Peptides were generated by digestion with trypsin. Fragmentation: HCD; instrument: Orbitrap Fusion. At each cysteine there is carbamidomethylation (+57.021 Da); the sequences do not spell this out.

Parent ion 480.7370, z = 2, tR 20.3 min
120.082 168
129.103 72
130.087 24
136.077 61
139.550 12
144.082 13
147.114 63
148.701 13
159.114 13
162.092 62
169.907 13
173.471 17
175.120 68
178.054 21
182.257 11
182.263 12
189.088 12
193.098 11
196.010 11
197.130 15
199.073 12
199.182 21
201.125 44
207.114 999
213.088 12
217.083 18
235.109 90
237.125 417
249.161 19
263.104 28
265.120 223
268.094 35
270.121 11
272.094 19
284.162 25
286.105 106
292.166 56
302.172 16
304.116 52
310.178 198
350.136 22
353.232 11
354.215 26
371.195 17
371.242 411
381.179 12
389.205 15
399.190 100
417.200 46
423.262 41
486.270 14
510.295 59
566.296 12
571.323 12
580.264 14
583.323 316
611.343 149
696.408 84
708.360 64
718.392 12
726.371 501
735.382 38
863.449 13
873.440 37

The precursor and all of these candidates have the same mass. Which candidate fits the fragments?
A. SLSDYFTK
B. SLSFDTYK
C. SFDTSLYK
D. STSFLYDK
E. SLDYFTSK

C fits best. Tally of matched b and y ions: 3 for A, 4 for B, 9 for C, 3 for D and 3 for E.

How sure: firm
Fragment matches: 147.114 y1, 310.178 y2, 423.262 y3, 510.295 y4, 611.343 y5, 726.371 y6, 873.440 y7, 235.109 b2, 350.136 b3, 129.103 y1-H2O, 130.087 y1-NH3, 292.166 y2-H2O, 708.360 y6-H2O, 207.114 a2, 189.088 int(TS), 199.073 int(DT-H2O), 201.125 int(SL), 217.083 int(DT), 263.104 int(FD), 284.162 int(TSL-H2O), 286.105 int(DTS-H2O), 302.172 int(TSL), 304.116 int(DTS), 417.200 int(DTSL), 120.082 F immonium, 136.077 Y immonium